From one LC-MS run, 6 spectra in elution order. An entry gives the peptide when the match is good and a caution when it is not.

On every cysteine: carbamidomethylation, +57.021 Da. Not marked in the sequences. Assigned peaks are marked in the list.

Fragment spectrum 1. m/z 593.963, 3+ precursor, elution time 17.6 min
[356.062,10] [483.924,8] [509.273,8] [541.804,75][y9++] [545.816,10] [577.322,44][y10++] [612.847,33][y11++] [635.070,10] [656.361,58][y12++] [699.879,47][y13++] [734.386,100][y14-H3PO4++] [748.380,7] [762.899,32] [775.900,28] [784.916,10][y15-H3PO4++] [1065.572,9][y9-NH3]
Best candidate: LTS(ph)SSAAPQRPISTQR
Reliability: fairly confident
Calculated mass: 1778.8676 Da | Bonds covered: 5 of 15 | Species: Homo sapiens | Observed mass: 1778.867 Da | Termini: one end was not made by the enzyme | Order not shown by the fragments: L1-S3, P8-R16

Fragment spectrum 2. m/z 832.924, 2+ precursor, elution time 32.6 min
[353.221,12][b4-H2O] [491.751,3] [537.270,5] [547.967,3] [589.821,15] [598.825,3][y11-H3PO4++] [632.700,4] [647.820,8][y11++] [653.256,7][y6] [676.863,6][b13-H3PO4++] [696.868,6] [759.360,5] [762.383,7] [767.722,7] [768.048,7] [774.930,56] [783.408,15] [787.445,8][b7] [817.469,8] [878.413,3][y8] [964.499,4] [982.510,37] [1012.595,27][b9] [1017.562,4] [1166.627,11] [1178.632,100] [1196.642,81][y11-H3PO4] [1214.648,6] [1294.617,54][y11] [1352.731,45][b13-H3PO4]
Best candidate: GVTIPYRPKPSSS(ph)PV
Reliability: leaning
Also possible: GVTIPYRPKPSS(ph)SPV (doubtful); GVTIPYRPKPS(ph)SSPV (doubtful)
The fragments leave the site open.
Species: Homo sapiens | Observed mass: 1663.833 Da

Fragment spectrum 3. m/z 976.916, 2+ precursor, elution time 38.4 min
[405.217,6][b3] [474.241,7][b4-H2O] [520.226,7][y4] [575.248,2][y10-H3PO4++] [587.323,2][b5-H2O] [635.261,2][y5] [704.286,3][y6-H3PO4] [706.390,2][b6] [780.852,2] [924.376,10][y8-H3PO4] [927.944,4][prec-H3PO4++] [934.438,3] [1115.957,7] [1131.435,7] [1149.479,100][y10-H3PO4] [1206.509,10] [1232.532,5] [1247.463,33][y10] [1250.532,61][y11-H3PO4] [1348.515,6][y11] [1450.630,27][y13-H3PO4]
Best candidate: YLQSITPQGYS(ph)DSEER
Reliability: leaning
Also possible: YLQSITPQGYSDS(ph)EER (doubtful)
The fragments leave the site open.
Species: Homo sapiens | Observed mass: 1951.817 Da

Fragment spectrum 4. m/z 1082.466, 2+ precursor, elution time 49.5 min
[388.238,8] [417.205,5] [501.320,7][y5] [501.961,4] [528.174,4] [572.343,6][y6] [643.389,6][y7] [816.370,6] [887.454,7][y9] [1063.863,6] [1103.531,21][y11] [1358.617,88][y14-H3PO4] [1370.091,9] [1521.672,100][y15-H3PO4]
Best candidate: TMALQYGS(ph)ESEEDAALAAAR
Reliability: fairly confident
Calculated mass: 2162.9191 Da | Bonds covered: 5 of 19 | Species: Homo sapiens | Observed mass: 2162.917 Da | Termini: one end was not made by the enzyme | Order not shown by the fragments: T1-E9, S10-E11, E12-D13, L16-R20

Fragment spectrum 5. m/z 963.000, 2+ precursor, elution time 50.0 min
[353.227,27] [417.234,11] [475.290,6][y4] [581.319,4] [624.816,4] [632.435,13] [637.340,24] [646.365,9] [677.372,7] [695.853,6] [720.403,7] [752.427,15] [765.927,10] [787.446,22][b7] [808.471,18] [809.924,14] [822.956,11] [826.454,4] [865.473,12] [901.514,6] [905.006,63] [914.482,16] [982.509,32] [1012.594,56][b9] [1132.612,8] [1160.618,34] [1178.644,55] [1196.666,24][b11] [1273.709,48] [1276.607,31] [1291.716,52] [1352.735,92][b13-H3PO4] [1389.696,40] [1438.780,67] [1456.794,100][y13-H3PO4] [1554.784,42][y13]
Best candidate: GVTIPYRPKPSSS(ph)PVIF
Reliability: leaning
Also possible: GVTIPYRPKPSS(ph)SPVIF (doubtful); GVTIPYRPKPS(ph)SSPVIF (doubtful)
The fragments leave the site open.
Species: Homo sapiens | Observed mass: 1923.985 Da

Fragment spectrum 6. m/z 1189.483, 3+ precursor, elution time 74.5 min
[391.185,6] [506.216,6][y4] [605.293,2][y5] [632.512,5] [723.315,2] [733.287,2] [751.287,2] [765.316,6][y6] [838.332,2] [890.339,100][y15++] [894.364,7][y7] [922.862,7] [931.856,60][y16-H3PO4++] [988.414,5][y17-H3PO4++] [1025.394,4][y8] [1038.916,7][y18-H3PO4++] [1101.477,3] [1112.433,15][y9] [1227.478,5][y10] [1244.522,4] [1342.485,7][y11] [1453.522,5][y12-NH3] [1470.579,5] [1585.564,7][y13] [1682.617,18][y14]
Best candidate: YFDEEFTAQM(ox)ITIT(ph)PPDQDDSMECVDSER selected as M+1
Reliability: fairly confident
Calculated mass: 3564.3932 Da | Bonds covered: 11 of 28 | Species: Homo sapiens | Observed mass: 3565.427 Da (M+1 peak) | Order not shown by the fragments: Y1-T14, D17-Q18, D26-R29

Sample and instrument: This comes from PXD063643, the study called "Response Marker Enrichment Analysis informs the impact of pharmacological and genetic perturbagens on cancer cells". Species of origin: Homo sapiens. Sample details: strain: MV4-11; material: acute myeloid leukaemia cell line cells; health: acute myeloid leukaemia; treatment: cytarabine; dose: 2 µM; time: 2 h; extract: phosphopeptide enrichment (TiO2). The digestion used trypsin. The data come from Q Exactive.